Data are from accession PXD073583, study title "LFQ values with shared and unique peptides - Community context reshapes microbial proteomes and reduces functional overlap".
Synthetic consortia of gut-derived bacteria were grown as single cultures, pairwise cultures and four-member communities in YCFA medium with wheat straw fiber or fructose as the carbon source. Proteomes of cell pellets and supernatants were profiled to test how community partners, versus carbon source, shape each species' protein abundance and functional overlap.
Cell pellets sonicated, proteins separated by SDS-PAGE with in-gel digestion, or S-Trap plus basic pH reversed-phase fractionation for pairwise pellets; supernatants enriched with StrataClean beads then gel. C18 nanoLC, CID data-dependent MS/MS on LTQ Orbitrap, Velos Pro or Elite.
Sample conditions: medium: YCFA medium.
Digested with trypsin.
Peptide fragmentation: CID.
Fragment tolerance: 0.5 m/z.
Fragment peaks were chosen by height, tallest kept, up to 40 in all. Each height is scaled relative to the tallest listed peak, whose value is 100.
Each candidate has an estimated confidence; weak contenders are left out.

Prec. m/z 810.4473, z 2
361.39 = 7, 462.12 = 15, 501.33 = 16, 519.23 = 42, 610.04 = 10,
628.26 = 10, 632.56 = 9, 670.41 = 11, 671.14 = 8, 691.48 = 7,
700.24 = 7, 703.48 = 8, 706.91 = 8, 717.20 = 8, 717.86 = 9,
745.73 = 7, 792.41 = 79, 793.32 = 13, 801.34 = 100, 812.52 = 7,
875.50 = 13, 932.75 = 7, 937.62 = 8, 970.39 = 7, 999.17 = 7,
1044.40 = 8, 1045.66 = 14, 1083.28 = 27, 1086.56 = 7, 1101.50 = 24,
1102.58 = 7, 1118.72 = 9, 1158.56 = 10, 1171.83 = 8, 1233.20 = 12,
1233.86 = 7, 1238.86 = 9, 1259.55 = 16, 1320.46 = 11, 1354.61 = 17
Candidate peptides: {"VSLSDGSTQLIGTITK": 0.99}
Modified residues: none
Molecular formula: C69H122N18O26
Theoretical neutral mass: 1618.8778 Da
Precursor mass error: +1.4 ppm
Explained intensity: 54%
Bond coverage: 8 of 15
Organism: Butyrivibrio fibrisolvens
Observed mass: 1618.880 Da
Order not fixed by the main ion series: V1-S2, S4-D5, G6-Q9, I14-K16
Fragment ions: 361.39 [y3] | 462.12 [y4] | 519.23 [y5] | 632.56 [y6] | 1118.72 [y11] | 1320.46 [y13] | 717.86 [y14^2+] | 875.50 [b9] | 1101.50 [b11] | 1158.56 [b12] | 1259.55 [b13] | 501.33 [y5-18] | 1044.40 [y10-17] | 628.26 [b7-18] | 970.39 [b10-18] | 1354.61 [b14-18] | 801.34 [p-18^2+] | 1102.58 [b11 isotope]